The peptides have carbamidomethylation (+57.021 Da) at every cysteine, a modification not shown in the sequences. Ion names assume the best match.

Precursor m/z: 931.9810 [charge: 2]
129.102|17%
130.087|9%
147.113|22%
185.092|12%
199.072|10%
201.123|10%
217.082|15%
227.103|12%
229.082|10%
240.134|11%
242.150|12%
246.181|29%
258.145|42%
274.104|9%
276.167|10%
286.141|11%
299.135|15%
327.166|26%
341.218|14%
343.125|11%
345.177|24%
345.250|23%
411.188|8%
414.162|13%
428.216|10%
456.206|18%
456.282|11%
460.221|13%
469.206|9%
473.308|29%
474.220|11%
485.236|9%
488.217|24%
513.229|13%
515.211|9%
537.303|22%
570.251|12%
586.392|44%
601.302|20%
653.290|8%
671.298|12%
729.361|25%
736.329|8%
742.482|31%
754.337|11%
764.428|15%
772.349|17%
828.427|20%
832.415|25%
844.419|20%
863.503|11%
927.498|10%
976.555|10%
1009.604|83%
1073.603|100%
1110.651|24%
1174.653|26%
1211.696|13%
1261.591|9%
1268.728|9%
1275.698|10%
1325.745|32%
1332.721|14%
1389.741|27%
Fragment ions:
- y1-18, 129.102
- y1-17, 130.087
- y1, 147.113
- int PS, 185.092
- int SE-18, 199.072
- int LS, 201.123
- int SE, 217.082
- b3-18, 240.134
- int LQ, 242.150
- y2, 246.181
- b3, 258.145
- int SEG, 274.104
- int TPS, 286.141
- b4-18, 327.166
- int VLQ, 341.218
- b4, 345.177
- y3, 345.250
- b5-18, 456.206
- y4-17, 456.282
- y4, 473.308
- b5, 474.220
- int PSM[+15.9949]GV, 488.217
- b6-18, 513.229
- y10(2+), 537.303
- b7-18, 570.251
- y5, 586.392
- int PSM[+15.9949]GVL, 601.302
- b8-18, 671.298
- y7, 742.482
- b9-18, 772.349
- y9, 976.555
- y10-64, 1009.604
- y10, 1073.603
- y11-64, 1110.651
- y11, 1174.653
- y12-64, 1211.696
- y13-64, 1268.728
- y12, 1275.698
- y14-64, 1325.745
- y13, 1332.721
- y14, 1389.741
Matches:
* SGLSEGGTTPSM[+15.9949]GVLQVVK: 99%
Modifications: oxidation on M12
Formula: C78H135N21O29S
Monoisotopic mass: 1861.9455 Da
Bonds covered: 14 of 18
Source protein: Copper homeostasis protein cutC homolog (CUTC, Q9NTM9)
Residues: 53-71
Organism: Homo sapiens
Precursor neutral mass: 1861.947 Da

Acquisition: The specimen is from Homo sapiens. Sample details: clinical group: histologically normal; time: adult; material: CD4+ T cells; extract: basic reversed-phase peptide fractionation; method: basic reversed-phase fractionation, LTQ Orbitrap Elite; fraction: 22. Method used for fragmentation: HCD.